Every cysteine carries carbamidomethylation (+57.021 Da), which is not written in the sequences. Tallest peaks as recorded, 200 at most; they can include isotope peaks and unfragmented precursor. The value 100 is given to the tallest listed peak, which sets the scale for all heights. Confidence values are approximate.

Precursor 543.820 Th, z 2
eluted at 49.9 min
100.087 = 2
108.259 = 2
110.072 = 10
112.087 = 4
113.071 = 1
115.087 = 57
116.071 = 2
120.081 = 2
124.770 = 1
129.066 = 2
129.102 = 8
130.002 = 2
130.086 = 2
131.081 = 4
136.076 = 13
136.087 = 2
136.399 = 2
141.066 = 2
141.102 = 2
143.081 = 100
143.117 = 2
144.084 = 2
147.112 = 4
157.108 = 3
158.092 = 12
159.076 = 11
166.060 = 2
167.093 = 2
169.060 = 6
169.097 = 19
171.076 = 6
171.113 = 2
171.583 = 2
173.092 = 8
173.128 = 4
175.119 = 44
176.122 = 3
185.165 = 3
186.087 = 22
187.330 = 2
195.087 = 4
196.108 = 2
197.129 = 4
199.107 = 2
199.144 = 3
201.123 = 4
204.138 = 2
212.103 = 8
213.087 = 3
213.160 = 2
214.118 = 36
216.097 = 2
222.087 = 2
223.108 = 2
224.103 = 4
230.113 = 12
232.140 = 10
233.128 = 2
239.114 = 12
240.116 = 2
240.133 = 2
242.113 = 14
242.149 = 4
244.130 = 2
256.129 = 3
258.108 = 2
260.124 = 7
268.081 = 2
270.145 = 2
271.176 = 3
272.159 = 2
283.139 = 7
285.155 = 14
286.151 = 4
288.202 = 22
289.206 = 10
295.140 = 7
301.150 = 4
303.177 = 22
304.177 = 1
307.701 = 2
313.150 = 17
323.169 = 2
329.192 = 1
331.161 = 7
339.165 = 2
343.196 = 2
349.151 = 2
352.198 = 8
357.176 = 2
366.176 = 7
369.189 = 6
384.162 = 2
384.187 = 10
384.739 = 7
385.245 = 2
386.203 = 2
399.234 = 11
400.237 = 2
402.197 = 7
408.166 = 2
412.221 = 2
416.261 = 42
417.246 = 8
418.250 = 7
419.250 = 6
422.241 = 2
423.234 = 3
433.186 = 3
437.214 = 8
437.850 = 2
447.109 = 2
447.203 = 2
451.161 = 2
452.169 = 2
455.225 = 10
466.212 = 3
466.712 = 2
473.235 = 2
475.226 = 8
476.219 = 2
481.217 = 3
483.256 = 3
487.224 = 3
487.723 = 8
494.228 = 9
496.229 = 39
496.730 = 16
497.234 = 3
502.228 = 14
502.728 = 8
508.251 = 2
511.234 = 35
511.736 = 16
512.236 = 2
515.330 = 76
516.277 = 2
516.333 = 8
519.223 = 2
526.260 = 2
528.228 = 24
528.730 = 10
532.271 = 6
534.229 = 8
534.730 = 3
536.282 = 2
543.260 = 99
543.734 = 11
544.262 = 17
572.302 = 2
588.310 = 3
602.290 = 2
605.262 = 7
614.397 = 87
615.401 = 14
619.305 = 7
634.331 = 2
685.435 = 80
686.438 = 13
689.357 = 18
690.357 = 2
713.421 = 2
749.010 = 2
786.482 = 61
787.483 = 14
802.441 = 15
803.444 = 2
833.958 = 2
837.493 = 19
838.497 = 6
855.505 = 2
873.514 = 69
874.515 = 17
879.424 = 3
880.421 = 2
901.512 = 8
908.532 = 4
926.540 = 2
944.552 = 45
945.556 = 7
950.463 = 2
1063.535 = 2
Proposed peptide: AAASTAVVIAGR
Chance of being right: 90%
PTMs: none
Molecular formula: C46H83N15O15
Share of listed intensity explained: 55%
Protein: Antithrombin-III (SERPINC1, P01008)
Species: Homo sapiens
Measured neutral mass: 1085.625 Da
Order taken from the database: none
Labelled peaks: 175.119 -> y1, 232.140 -> y2, 303.177 -> y3, 416.261 -> y4, 515.330 -> y5, 614.397 -> y6, 307.701 -> y6^2+, 685.435 -> y7, 786.482 -> y8, 873.514 -> y9, 944.552 -> y10, 143.081 -> b2, 214.118 -> b3, 301.150 -> b4, 402.197 -> b5, 473.235 -> b6, 572.302 -> b7, 157.108 -> y1-H2O, 158.092 -> y1-NH3, 286.151 -> y3-NH3, 399.234 -> y4-NH3, 384.739 -> y8-H2O^2+, 926.540 -> y10-H2O, 196.108 -> b3-H2O, 283.139 -> b4-H2O, 384.187 -> b5-H2O, 455.225 -> b6-H2O, 115.087 -> a2, 129.066 -> int(AG), 131.081 -> int(AS-CO), 141.066 -> int(AS-H2O), 143.117 -> int(AV-CO), 159.076 -> int(AS), 171.113 -> int(AV), 173.092 -> int(TA), 185.165 -> int(VI-CO), 199.144 -> int(VV), 212.103 -> int(AAS-H2O), 213.160 -> int(VI), 230.113 -> int(AAS), 242.113 -> int(AST-H2O), 242.149 -> int(IAG), 260.124 -> int(AST), 272.159 -> int(TAV), 331.161 -> int(AAST), 112.087 -> imm. R-NH3, 144.084 -> b2 iso1, 176.122 -> y1 iso1, 385.245 -> y8-H2O^2+ iso1, 400.237 -> y4-NH3 iso1, 516.333 -> y5 iso1, 615.401 -> y6 iso1, 686.438 -> y7 iso1, 787.483 -> y8 iso1, 874.515 -> y9 iso1, 945.556 -> y10 iso1

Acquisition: The sample is from Homo sapiens. Experimental condition: extract: depleted plasma, basic reversed-phase peptide fraction; fraction: 5. Spectra were acquired by HCD fragmentation.